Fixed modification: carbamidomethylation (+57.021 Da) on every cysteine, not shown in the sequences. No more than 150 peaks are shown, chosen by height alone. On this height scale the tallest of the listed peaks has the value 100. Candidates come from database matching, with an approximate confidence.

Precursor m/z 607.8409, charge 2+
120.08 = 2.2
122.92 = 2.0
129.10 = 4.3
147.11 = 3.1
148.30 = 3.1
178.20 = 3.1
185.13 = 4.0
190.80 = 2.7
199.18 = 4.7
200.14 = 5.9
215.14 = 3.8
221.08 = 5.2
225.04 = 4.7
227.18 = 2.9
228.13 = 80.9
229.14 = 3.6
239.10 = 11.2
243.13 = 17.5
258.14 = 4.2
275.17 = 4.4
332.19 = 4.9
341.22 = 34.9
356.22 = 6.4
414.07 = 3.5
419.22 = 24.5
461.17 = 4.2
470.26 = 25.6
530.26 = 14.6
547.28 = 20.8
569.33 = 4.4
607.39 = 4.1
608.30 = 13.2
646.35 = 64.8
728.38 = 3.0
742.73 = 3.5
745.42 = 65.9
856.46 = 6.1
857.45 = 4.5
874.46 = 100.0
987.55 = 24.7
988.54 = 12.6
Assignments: 874.46: y8 | 228.13: b2 | 745.42: y7 | 646.35: y6 | 341.22: b3 | 470.26: b4 | 987.55: y9 | 419.22: y4 | 547.28: y5 | 243.13: LE internal | 530.26: y5-NH3 | 356.22: LLE internal | 856.46: y8-H2O | 200.14: a2 | 332.19: y3 | 199.18: LL-CO internal | 275.17: y2 | 569.33: b5 | 129.10: y1-H2O | 258.14: y2-NH3 | 215.14: LE-CO internal | 229.14: b2 iso1 | 147.11: y1 | 227.18: LL internal
Peptide call: (+43.01)-ALLEVVQSGQK
Reliability: probable
Modifications: carbamylation on the N-terminus
Chemical formula: C52H91N15O18
Monoisotopic mass: 1213.6667 Da
Precursor mass error: +0.5 ppm
Precursor neutral mass: 1213.667 Da

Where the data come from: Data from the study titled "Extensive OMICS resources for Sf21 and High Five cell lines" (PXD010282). Organisms in this study: Spodoptera frugiperda and Trichoplusia ni. Conditions of this sample: strain: High Five; material: cells; extract: tryptic peptides, high pH reversed-phase prefractionated; method: MaxQuant Andromeda peak list, HCD FTMS. Digestion protease: trypsin. Charge deconvolution was applied to those fragments whose charge was readable.